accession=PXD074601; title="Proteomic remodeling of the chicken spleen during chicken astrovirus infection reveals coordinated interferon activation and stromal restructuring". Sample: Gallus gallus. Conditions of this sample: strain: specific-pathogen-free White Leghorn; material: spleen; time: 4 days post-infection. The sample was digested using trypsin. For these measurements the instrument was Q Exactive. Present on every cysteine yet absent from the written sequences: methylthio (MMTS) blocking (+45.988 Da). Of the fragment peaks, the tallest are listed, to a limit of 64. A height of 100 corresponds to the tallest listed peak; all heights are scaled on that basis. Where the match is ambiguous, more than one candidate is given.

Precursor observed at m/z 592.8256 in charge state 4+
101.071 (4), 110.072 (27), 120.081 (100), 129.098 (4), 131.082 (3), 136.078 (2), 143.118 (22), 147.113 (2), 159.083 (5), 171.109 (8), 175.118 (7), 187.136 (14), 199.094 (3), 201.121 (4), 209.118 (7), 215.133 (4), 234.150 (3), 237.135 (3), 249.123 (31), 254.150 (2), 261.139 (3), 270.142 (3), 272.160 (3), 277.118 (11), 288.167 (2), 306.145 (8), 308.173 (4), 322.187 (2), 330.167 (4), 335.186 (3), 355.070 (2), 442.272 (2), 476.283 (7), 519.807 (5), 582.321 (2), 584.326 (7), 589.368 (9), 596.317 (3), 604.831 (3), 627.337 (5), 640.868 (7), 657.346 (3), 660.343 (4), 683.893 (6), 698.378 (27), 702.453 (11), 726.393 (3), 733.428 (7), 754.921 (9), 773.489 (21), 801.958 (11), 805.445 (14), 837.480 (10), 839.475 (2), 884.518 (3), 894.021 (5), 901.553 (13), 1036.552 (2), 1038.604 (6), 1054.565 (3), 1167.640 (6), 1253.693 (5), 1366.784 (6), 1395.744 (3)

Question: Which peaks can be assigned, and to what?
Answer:
  101.071 immonium Q
  110.072 immonium H
  120.081 immonium F
  175.118 y1
  237.135 internal HV
  249.123 a2
  277.118 b2
  306.145 internal SAF
  308.173 internal AHV
  322.187 internal LAH
  442.272 y8-H2O++
  476.283 y4
  519.807 y9++
  589.368 y5
  683.893 y12++
  702.453 y6
  733.428 y13++
  773.489 y7
  801.958 y14++
  837.480 y15++
  884.518 y8-NH3
  894.021 y16++
  901.553 y8
  1038.604 y9
  1253.693 y11
  1366.784 y12

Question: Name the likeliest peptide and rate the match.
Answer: FESAFLAHVLSQHQALLSTIR (0.99)

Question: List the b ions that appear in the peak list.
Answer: b2.